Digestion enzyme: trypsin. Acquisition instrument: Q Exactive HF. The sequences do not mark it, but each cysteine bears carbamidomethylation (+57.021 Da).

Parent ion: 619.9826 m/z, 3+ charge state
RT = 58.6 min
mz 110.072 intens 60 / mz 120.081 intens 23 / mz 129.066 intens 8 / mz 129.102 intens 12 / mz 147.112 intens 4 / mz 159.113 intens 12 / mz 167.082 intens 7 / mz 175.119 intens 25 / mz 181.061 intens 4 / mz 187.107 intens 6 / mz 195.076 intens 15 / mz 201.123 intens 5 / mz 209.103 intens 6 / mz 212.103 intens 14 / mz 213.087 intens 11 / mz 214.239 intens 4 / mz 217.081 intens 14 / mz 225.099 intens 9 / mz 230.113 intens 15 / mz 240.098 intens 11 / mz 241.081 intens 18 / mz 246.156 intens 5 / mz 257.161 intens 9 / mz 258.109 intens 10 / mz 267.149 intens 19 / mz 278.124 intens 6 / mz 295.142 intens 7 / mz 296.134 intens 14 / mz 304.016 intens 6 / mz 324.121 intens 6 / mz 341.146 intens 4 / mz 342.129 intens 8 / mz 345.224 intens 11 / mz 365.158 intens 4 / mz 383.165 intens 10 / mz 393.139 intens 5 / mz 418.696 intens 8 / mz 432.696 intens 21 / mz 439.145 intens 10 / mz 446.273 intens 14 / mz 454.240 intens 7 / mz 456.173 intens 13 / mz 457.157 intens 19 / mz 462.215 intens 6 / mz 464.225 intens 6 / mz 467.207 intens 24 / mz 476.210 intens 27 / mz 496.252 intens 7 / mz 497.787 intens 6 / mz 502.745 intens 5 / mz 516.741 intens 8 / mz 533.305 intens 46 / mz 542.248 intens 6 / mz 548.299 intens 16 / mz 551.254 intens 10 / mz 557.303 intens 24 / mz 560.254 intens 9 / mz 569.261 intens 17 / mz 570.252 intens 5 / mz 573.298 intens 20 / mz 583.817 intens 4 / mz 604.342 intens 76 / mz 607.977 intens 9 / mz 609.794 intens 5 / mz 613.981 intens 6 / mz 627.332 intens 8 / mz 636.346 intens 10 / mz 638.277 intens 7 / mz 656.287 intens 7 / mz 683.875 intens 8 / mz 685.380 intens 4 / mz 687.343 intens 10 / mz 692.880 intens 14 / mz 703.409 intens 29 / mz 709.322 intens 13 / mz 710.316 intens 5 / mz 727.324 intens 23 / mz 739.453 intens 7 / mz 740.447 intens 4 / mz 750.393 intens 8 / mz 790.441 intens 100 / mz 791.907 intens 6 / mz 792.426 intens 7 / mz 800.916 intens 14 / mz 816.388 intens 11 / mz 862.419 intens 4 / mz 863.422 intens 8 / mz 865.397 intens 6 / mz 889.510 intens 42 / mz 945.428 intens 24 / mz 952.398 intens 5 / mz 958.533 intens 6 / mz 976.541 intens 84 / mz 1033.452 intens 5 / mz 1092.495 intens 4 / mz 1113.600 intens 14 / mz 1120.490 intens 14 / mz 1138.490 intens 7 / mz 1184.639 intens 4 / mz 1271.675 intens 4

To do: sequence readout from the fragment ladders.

The precursor ion at m/z 619.9826 carries charge 3+, so its neutral mass is 1856.926 Da.

Take water plus a proton (19.018) as the start and read the y series from the C-terminus:
y1 175.119: +156.101 = R
y3 345.224: +170.105 = a gap that may be A + V, or G + L/I (this step gives no order)
y4 446.273: +101.049 = T
y5 533.305: +87.032 = S
y6 604.342: +71.037 = A
y7 703.409: +99.067 = V
y8 790.441: +87.032 = S
y9 889.510: +99.069 = V
y10 976.541: +87.031 = S
y11 1113.600: +137.059 = H
y12 1184.639: +71.039 = A
y13 1271.675: +87.036 = S
From the final y ion to the whole peptide (MH+): 586.26 = an open gap

Putting the steps together: <gap 586.26>SAHSVSVAST<gap 170.105>R. This is not a full sequence.

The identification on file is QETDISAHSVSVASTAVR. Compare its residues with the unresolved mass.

The gap of 586.26 is QETDI, calculated 586.260.
The gap of 170.105 is AV, calculated 170.106.
Calculated mass 1856.923 Da; observed 1856.926 Da.

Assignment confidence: 99%
Assigned peaks:
790.441 → y8
976.541 → y10
604.342 → y6
110.072 → Imm-H
533.305 → y5
889.510 → y9
703.409 → y7
476.210 → b9-H2O(2+)
175.119 → y1
557.303 → y11(2+)
727.324 → b7-H2O
432.696 → b8-H2O(2+)
457.157 → b4-NH3
241.081 → b2-NH3
569.261 → b5-H2O
548.299 → y11-H2O(2+)
230.113 → a2
217.081 → internal TD
296.134 → internal SAH
800.916 → y16(2+)
692.880 → y14(2+)
1113.600 → y11
446.273 → y4
456.173 → b4-H2O
159.113 → internal SV-CO
240.098 → b2-H2O
345.224 → y3
258.109 → b2
383.165 → internal SAHS
257.161 → y2-NH3
225.099 → internal HS
627.332 → y13-H2O(2+)
750.393 → y15(2+)
683.875 → y14-H2O(2+)
342.129 → b3-NH3
1138.490 → b11-NH3
656.287 → b6-H2O
613.981 → precursor-H2O(3+)
791.907 → y16-H2O(2+)
278.124 → internal SAH-H2O
187.107 → internal SV
209.103 → internal AH
958.533 → y10-H2O
201.123 → internal IS
952.398 → b9-NH3
1271.675 → y13
341.146 → b3-H2O
583.817 → y12-H2O(2+)
1184.639 → y12
Probable co-eluting peptide: FFEENPTEAR, charge 2, m/z 620.29; its peaks: y2 246.156, b2 295.142, y5 573.298, y6 687.343, y7 816.388, y8 945.428, y9 1092.495